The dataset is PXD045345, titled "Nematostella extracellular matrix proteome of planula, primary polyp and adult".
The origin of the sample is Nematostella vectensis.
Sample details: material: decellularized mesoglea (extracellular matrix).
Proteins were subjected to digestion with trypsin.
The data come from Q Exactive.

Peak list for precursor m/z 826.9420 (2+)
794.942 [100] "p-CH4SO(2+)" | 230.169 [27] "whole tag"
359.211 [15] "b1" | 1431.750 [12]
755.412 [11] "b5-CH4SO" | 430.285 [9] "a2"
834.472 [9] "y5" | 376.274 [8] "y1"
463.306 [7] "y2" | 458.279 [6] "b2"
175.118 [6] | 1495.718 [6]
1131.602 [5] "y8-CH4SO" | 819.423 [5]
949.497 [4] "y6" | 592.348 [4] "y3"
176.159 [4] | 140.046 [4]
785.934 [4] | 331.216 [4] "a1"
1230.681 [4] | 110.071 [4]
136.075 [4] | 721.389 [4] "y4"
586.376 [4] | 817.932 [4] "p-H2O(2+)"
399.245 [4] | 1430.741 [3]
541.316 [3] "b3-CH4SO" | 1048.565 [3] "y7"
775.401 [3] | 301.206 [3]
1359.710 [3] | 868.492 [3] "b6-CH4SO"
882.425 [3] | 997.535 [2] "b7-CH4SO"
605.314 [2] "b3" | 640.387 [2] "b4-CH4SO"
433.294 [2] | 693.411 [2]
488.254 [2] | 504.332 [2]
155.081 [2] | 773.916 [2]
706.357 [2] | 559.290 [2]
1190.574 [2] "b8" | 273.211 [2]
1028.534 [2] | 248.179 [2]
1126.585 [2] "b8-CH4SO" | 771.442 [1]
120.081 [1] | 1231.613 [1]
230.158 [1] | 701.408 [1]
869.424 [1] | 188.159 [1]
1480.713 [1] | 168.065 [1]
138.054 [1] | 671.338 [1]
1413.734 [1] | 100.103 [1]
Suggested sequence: (+229.16)-EVM(+15.99)VDLEESK(+229.16), 0.99
Modified residues: a TMT 6/10/11-plex tag on the N-terminus, oxidation on M3 and a TMT 6/10/11-plex tag on K10
Elemental formula: C65[13C]8H123N13[15N]2O25S
Theoretical neutral mass: 1651.8744 Da
Precursor error: -3.0 ppm
Bond coverage: 9 of 9
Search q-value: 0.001
Protein: AMP deaminase (NEMVEDRAFT_v1g188407, A7SD62)
Location: 266-275
Neutral mass: 1651.869 Da
Stretches of unproven order: none